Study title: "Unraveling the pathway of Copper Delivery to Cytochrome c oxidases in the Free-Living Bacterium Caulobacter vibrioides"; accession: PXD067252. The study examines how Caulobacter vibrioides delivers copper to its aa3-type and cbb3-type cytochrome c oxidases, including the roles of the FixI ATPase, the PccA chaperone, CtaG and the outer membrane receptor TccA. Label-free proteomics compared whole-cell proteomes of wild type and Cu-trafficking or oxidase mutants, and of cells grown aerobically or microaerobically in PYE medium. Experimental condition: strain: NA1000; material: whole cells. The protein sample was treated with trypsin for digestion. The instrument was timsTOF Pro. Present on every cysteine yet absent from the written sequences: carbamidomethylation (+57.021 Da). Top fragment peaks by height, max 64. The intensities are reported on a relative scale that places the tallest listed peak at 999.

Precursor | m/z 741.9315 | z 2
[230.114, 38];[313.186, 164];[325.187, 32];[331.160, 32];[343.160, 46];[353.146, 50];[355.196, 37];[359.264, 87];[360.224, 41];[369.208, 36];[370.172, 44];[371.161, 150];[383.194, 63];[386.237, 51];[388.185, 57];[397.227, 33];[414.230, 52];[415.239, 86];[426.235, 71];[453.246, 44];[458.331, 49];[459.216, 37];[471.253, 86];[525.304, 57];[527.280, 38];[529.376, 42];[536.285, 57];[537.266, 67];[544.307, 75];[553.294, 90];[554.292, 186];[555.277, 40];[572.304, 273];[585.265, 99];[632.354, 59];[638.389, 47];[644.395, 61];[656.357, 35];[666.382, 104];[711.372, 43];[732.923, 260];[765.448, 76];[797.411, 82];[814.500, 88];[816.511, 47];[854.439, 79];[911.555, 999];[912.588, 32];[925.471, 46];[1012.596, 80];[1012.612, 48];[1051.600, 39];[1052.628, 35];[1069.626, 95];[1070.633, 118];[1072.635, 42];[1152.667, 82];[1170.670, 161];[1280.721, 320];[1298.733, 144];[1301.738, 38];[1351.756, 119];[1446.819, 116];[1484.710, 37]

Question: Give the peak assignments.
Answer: y3 +LVK (359.264), y4 +V (458.331), y5 +A (529.376), y6 +D (644.395), y8 +GL (814.500), y9 +P (911.555), y10 +T (1012.596), y11 +G (1069.626), y12 +T (1170.670), y13 +Q (1298.733), b3 +LAQ (313.186), b4 +T (414.230), b5 +G (471.253), b6 +T (572.304), y11-H2O (1051.600), y12-H2O (1152.667), y13-H2O (1280.721), y14-H2O (1351.756), b5-H2O (453.246), b6-H2O (554.292), b6-NH3 (555.277), a4 (386.237), a6 (544.307), precursor-H2O++ (732.923), internal QT (230.114), internal PGLD (383.194), internal PGLDAV (553.294), y11 13C (1070.633)

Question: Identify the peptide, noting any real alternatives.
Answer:
* LAQTGTPGLDAVLVK [confident]

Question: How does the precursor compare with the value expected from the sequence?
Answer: From the calculated m/z, 741.9299, an error of +2.1 ppm follows.

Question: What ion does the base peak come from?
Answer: The peak at m/z 911.555 belongs to y9, i.e. the last 9 residues (PGLDAVLVK), charge 1+.

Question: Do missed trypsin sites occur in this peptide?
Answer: Count: 0.